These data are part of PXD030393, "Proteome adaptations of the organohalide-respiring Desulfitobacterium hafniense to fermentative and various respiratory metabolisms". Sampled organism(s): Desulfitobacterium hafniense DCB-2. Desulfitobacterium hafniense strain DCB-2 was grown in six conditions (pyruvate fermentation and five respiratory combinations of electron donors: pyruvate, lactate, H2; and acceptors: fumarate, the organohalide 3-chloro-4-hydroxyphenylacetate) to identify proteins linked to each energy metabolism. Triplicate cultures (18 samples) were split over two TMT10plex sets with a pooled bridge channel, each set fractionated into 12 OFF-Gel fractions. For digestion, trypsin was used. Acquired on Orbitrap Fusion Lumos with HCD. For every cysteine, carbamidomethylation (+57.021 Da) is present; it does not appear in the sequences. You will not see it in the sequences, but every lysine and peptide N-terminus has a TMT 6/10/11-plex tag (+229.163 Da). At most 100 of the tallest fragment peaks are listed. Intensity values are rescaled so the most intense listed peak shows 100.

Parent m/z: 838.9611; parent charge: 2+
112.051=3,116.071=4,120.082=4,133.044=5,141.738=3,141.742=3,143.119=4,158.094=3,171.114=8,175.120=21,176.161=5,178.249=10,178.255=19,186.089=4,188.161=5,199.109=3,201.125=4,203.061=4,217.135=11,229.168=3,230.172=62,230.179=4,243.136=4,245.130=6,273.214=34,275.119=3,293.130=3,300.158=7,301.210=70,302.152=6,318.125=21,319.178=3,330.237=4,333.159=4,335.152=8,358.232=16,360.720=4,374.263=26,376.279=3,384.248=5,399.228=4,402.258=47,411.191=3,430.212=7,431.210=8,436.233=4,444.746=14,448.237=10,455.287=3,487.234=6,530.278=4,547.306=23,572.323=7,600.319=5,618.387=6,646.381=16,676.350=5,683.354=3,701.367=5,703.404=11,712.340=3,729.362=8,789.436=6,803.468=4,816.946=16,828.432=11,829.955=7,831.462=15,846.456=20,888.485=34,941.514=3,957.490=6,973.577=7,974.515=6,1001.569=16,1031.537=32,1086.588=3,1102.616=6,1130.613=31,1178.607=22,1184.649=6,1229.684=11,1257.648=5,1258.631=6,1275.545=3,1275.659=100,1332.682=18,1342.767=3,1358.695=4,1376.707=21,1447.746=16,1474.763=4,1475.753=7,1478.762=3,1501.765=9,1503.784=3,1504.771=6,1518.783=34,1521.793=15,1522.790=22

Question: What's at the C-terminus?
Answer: Arginine (R).

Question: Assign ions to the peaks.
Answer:
120.082	immonium F
133.044	immonium C(cam)
143.119	int GL-CO
158.094	y1-NH3
171.114	int GL
175.120	y1
186.089	int GQ
199.109	int TP
217.135	int PF-CO
230.172	cleaved tag
243.136	int LE
245.130	int PF
273.214	a1
300.158	int GLE
301.210	b1
302.152	int PFG
318.125	y2-NH3
333.159	int FGQ
335.152	y2
374.263	a2
384.248	b2-H2O
399.228	int GLEV
402.258	b2
430.212	int PFGQ
431.210	y3-NH3
448.237	y3
455.287	int LEVI
487.234	int PFGQG
530.278	y4-NH3
547.306	y4
600.319	int PFGQGL
618.387	a4
646.381	b4
676.350	y5
703.404	b5
789.436	y6
803.468	a6
829.955	precursor-H2O^2
831.462	b6
846.456	y7
888.485	b7
957.490	y8-NH3
973.577	a8
974.515	y8
1001.569	b8
1031.537	y9
1102.616	a9
1130.613	b9
1178.607	y10
1229.684	b10
1257.648	y11-H2O
1258.631	y11-NH3
1275.659	y11
1342.767	b11
1358.695	y12-H2O
1376.707	y12

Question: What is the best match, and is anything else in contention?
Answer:
- ATPFGQGLEVICR - 99%

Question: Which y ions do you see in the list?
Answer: y1, y2, y3, y4, y5, y6, y7, y8, y9, y10, y11 and y12.

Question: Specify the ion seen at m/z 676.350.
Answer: The signal at m/z 676.350 corresponds to y5, namely the last 5 residues (EVICR), charge 1+.